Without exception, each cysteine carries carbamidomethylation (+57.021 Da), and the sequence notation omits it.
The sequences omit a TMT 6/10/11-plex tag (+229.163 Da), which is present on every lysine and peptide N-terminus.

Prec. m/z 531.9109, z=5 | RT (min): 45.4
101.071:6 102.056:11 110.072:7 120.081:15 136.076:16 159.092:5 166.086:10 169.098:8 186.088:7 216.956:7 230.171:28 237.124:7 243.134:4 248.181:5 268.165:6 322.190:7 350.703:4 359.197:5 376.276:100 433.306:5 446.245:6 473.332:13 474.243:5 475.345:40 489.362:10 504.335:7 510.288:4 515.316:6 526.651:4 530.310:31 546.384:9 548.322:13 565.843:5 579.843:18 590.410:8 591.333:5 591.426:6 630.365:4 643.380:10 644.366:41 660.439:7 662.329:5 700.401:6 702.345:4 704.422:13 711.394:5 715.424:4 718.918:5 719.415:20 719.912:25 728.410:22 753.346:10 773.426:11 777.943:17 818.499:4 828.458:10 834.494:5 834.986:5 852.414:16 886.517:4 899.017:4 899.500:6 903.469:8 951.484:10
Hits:
- EDLDKVEPAVIEAQNAVK, 99%
Chemical formula: C109[13C]12H202N25[15N]3O37; Calculated mass: 2654.5099 Da; Share of listed intensity explained: 57%; Backbone bonds with an ion: 12 of 17
Peaks accounted for: 101.07 = imm. Q | 102.06 = imm. E | 169.10 = int PA | 186.09 = int NA | 230.17 = cleaved tag | 243.13 = int IE | 268.17 = int PAV | 376.28 = y1 | 446.25 = a2 | 474.24 = b2 | 475.35 = y2 | 530.31 = b5++ | 546.38 = y3 | 579.84 = b6++ | 644.37 = b7++ | 702.35 = b4 | 719.42 = b9-H2O++ | 719.91 = b9-H2O++ isotope | 728.41 = b9++ | 777.94 = b10++ | 834.49 = b11++ | 899.02 = b12++

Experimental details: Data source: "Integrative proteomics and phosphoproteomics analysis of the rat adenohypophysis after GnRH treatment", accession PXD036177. The biological material was derived from Rattus norvegicus. Sample details: material: adenohypophysis; multiplexed conditions: negative control and GnRH (gonadorelin) treated. The peptides result from digestion with trypsin. Fragmentation by HCD; spectra measured on Q Exactive HF.